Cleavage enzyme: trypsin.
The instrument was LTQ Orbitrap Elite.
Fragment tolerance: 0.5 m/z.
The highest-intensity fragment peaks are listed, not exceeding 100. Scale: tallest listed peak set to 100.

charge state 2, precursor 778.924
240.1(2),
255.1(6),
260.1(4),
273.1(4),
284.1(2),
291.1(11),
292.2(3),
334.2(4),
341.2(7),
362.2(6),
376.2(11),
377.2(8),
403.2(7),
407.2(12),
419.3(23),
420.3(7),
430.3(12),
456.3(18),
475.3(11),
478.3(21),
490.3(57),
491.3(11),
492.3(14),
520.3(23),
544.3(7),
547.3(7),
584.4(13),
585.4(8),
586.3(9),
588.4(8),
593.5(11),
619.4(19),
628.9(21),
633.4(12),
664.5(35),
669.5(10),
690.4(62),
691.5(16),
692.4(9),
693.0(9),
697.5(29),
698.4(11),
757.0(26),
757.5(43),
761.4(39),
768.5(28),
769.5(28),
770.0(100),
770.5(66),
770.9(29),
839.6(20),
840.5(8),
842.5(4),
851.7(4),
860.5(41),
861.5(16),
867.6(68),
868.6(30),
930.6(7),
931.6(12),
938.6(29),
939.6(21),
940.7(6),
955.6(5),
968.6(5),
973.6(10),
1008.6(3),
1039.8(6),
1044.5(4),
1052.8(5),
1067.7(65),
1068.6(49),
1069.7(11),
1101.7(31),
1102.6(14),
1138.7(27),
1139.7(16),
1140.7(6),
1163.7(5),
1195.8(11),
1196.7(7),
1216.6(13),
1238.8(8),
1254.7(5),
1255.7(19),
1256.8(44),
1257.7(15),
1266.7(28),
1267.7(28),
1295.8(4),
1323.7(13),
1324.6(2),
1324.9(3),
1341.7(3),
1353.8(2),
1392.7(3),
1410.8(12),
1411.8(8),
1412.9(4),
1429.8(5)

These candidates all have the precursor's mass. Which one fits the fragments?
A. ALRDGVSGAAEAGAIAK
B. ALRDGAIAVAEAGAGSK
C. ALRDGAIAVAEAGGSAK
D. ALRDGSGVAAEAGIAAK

The peptide is ALRDGAIAVAEAGAGSK (B). Matching b and y ions: 6 for A, 26 for B, 22 for C and 6 for D.

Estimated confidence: near certain, 99%
Peaks accounted for: 273.1 = y3-H2O, 291.1 = y3, 341.2 = b3, 362.2 = y4, 419.3 = y5, 420.3 = y5 iso1, 456.3 = b4, 490.3 = y6, 491.3 = y6 iso1, 584.4 = b6, 619.4 = y7, 669.5 = a7, 690.4 = y8, 691.5 = y8 iso1, 697.5 = b7, 698.4 = b7 iso1, 768.5 = b8, 770.0 = precursor-H2O²⁺, 839.6 = a9, 842.5 = y10-H2O, 860.5 = y10, 861.5 = y10 iso1, 867.6 = b9, 868.6 = b9 iso1, 938.6 = b10, 939.6 = b10 iso1, 955.6 = y11-H2O, 973.6 = y11, 1044.5 = y12, 1067.7 = b11, 1068.6 = b11 iso1, 1101.7 = y13, 1102.6 = y13 iso1, 1138.7 = b12, 1139.7 = b12 iso1, 1195.8 = b13, 1196.7 = b13 iso1, 1216.6 = y14, 1238.8 = a14, 1266.7 = b14, 1267.7 = b14 iso1, 1295.8 = a15, 1323.7 = b15, 1324.6 = b15 iso1, 1392.7 = b16-H2O, 1410.8 = b16, 1411.8 = b16 iso1